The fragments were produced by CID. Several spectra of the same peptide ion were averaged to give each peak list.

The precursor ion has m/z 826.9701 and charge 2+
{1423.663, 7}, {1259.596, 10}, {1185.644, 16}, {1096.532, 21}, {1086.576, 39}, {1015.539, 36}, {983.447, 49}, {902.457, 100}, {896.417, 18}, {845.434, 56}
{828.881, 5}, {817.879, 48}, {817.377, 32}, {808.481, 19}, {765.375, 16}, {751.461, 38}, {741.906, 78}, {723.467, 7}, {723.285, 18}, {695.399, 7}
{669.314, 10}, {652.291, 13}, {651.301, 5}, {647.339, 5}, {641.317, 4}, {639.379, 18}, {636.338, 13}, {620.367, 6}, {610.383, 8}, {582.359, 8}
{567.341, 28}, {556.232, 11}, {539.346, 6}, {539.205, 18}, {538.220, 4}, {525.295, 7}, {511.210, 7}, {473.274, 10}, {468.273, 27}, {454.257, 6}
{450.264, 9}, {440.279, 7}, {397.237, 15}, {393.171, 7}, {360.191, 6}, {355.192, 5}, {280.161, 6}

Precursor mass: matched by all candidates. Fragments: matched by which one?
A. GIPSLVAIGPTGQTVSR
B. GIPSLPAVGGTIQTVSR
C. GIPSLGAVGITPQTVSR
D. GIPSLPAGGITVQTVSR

The answer is A.

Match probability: 99%
Ions assigned: y9 at 902.457 | y15++ at 741.906 | y8 at 845.434 | y11 at 1086.576 | b8 at 751.461 | y10 at 1015.539 | b6 at 567.341 | b5 at 468.273 | b9 at 808.481 | y12 at 1185.644 | internal PSLV at 397.237 | b5-H2O at 450.264 | a8 at 723.467 | a5 at 440.279 | b7-H2O at 620.367 | a6 at 539.346 | y6 at 647.339 | b4 at 355.192